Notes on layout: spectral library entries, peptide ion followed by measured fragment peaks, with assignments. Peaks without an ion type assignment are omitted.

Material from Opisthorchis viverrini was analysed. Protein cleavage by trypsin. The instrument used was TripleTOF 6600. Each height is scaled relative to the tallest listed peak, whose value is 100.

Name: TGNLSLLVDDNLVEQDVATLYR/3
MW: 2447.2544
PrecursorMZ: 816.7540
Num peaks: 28
175.1180 15 y1
273.1155 22 b3
338.1827 28 y2
445.2403 9 a5
451.2715 14 y3
455.2253 12 b5-H2O
473.2389 11 b5
552.3241 8 y4
568.3188 18 b6-H2O
623.3515 88 y5
681.3959 23 b7-H2O
682.3727 9 b7-NH3
722.4164 52 y6
780.4569 15 b8-H2O
798.4686 25 b8
837.4518 38 y7
947.4857 14 y8-H2O
965.5132 48 y8
1028.5260 10 b10
1077.5366 11 y9-NH3
1094.5439 100 y9
1114.5674 8 a11
1124.5553 10 b11-H2O
1142.5724 27 b11
1175.6005 14 y10-H2O
1193.6255 36 y10
1238.6023 15 b12-NH3
1255.6458 14 b12
ID confidence: confident, 99%

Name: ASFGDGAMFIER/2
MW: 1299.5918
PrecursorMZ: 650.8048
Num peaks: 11
288.1310 31 b3-H2O
304.1580 29 y2
320.1206 23 int(FGD)
417.2428 25 y3
478.1911 31 b5
564.3111 38 y4
571.7662 62 y10^2
695.3494 45 y5
823.4129 92 y7
995.4731 100 y9
1142.5284 20 y10
ID confidence: confident, 99%